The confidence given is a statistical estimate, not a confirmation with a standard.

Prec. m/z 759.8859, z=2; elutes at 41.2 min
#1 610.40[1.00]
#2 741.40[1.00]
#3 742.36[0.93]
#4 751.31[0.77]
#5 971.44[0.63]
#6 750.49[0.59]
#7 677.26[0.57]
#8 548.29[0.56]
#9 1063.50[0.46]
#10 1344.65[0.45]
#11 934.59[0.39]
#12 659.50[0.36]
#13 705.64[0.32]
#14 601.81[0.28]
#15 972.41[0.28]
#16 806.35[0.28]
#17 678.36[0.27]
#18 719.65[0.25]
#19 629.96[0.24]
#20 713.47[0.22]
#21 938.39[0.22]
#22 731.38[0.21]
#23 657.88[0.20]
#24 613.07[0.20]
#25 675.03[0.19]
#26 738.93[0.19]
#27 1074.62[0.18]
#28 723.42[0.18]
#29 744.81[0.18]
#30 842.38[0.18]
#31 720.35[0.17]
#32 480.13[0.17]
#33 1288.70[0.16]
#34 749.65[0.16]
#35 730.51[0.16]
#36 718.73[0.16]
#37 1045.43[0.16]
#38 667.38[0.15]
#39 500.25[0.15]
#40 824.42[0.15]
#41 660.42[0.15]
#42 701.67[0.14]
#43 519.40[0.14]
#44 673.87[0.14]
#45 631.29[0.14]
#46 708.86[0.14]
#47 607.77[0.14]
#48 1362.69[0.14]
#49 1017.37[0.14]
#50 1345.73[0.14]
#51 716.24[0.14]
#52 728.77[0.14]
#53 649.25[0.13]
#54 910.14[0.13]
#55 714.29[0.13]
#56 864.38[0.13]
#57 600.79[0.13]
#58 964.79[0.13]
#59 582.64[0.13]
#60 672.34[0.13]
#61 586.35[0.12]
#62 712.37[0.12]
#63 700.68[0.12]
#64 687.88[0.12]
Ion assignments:
ion	m/z
y4	548.29
y9^2	610.40
y10^2	675.03
y5	677.26
y5 iso1	678.36
b5	713.47
b5 iso1	714.29
precursor-H2O^2	751.31
y6	806.35
b6-H2O	824.42
b6	842.38
y7	934.59
b7	971.44
b7 iso1	972.41
y8	1063.50
b10	1344.65
b10 iso1	1345.73
Candidates:
1) [Carbamidomethyl]-IEREKEELMER 70%
2) IE[Carbamidomethyl]REKEELMER 10%
3) something else 20%

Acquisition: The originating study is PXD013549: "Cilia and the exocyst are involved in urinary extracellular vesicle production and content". The sample was sourced from Canis lupus familiaris. Sample details: strain: MDCK; material: extracellular vesicles from conditioned medium; medium: MEM with 5% exosome-depleted FBS; extract: ultracentrifugation pellet, tryptic digest. The proteins had been digested by trypsin. Spectrometer: LTQ Orbitrap Elite. Fragments were measured at unit resolution, so match them within 0.5 m/z.